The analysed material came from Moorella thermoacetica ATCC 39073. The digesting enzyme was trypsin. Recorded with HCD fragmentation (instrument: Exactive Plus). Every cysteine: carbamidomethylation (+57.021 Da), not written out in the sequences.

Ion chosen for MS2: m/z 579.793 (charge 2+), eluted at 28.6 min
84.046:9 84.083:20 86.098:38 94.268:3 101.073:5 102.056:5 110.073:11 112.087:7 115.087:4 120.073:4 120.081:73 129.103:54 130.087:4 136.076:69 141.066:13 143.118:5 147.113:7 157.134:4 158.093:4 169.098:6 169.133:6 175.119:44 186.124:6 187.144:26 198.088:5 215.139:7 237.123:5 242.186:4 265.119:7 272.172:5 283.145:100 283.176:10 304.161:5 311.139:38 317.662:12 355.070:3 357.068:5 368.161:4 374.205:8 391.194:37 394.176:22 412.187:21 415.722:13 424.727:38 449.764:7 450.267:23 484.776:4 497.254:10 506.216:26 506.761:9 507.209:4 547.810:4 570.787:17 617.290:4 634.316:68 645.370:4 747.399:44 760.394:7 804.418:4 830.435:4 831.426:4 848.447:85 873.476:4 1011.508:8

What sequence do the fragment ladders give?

The neutral mass calculated from the precursor m/z 579.793 and charge 2+ is 1157.571 Da.

We read the y series from the C-terminus, starting from water plus a proton (19.018):
y1 175.119: +156.101 = R
y2 304.161: +129.042 = E
y3 391.194: +87.033 = S
y4 506.216: +115.022 = D
y5 634.316: +128.100 = K
y6 747.399: +113.083 = L/I
y7 848.447: +101.048 = T
y8 1011.508: +163.061 = Y
What is left from the last y ion to MH+: 147.07 = F

The b series is read from the N-terminus and starts from a proton (1.007):
b2 311.139: +310.132 = maybe F + Y; order not shown
b3 412.187: +101.048 = T

The matching peptide is FYTIKDSER; 1157.572 Da is its calculated mass. The mass differences alone cannot distinguish L from I.

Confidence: high, 99%
Labelled peaks: y1 at 175.119, y2 at 304.161, y3 at 391.194, y4 at 506.216, y5 at 634.316, y5^2+ at 317.662, y6 at 747.399, y6^2+ at 374.205, y7 at 848.447, y7^2+ at 424.727, y8 at 1011.508, b2 at 311.139, b3 at 412.187, y1-17 at 158.093, y5-17 at 617.290, y7-18 at 830.435, y7-17 at 831.426, y7-18^2+ at 415.722, y8-18^2+ at 497.254, b3-18 at 394.176, a2 at 283.145, parent-18^2+ at 570.787, TI-28 internal at 187.144, TI internal at 215.139, YT-28 internal at 237.123, IK internal at 242.186, YT internal at 265.119, imm(L/I) at 86.098, imm(E) at 102.056, imm(R-17) at 112.087, imm(F) at 120.081, imm(Y) at 136.076